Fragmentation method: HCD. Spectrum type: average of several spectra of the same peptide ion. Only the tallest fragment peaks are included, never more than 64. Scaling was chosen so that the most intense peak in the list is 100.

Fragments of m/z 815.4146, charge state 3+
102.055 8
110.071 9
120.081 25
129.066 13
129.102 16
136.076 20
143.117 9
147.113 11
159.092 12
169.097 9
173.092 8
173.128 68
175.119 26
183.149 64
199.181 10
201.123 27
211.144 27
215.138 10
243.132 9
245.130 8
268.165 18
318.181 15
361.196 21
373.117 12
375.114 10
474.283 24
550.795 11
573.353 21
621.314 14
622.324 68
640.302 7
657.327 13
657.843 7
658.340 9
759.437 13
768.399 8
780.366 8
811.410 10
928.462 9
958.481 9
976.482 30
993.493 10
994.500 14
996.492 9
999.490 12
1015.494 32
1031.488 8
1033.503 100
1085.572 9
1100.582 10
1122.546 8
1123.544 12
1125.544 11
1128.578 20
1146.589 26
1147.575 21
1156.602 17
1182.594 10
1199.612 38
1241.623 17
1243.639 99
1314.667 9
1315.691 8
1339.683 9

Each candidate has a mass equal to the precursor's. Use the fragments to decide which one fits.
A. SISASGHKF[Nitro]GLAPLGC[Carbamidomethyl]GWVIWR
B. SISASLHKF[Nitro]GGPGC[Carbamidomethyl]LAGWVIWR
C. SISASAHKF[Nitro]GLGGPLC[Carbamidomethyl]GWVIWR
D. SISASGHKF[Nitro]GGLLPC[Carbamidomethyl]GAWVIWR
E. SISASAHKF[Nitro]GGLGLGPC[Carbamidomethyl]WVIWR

Candidate A. Ion types: b and y; matched: 16 for A, 9 for B, 11 for C, 9 for D and 10 for E.

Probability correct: 0.99
Assignments: 110.071 [immonium H]; 120.081 [immonium F]; 159.092 [immonium W]; 169.097 [int(AP)]; 173.128 [a2]; 175.119 [y1]; 183.149 [int(PL-28)]; 201.123 [b2]; 211.144 [int(PL)]; 268.165 [int(PLG)]; 361.196 [y2]; 474.283 [y3]; 573.353 [y4]; 622.324 [y10^2+]; 640.302 [b7]; 657.843 [y11^2+]; 658.340 [y11^2+ M+1]; 759.437 [y5]; 768.399 [b8]; 976.482 [y7]; 1033.503 [y8]; 1122.546 [y20^2+]; 1146.589 [y9]; 1147.575 [y9 M+1]; 1243.639 [y10]; 1314.667 [y11]; 1315.691 [y11 M+1]